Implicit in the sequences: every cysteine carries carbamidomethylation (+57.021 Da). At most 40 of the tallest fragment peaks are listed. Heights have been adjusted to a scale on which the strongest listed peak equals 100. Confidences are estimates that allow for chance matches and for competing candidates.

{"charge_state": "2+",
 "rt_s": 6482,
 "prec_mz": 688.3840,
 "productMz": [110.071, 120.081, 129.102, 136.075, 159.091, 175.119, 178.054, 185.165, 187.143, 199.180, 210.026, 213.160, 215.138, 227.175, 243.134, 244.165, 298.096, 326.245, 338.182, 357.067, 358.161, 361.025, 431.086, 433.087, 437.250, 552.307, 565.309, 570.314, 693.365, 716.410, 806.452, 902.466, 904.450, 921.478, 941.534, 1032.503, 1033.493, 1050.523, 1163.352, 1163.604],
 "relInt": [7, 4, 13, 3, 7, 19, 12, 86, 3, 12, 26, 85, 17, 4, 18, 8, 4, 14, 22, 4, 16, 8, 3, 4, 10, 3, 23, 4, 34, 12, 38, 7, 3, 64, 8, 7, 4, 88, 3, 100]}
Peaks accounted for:
ion	m/z
y9	1163.604
y8	1050.523
a2	185.165
b2	213.160
y7	921.478
y6	806.452
y5	693.365
y4	565.309
y2	338.182
y1	175.119
int LE	243.134
int LE-CO	215.138
int LED	358.161
b3	326.245
int LL-CO	199.180
y3	437.250
y8-H2O	1032.503
y8-NH3	1033.493
b5	570.314
int LL	227.175
immonium Y	136.075
b5-H2O	552.307
y7-NH3	904.450
Assignment: VLLEDLQQVYR (prob. 0.99)
Monoisotopic mass: 1374.7507 Da
Error: +2.0 ppm
Share of listed intensity explained: 83%
Cleavages seen: 9 of 10
Organism: Pseudomonas aeruginosa
Observed mass: 1374.753 Da

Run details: The sample material stems from Pseudomonas aeruginosa PAO1. Conditions of this sample: strain: PAO1; material: cell lysate; medium: iron-starvation medium. Enzyme used for proteolysis: trypsin. MS used: Q Exactive.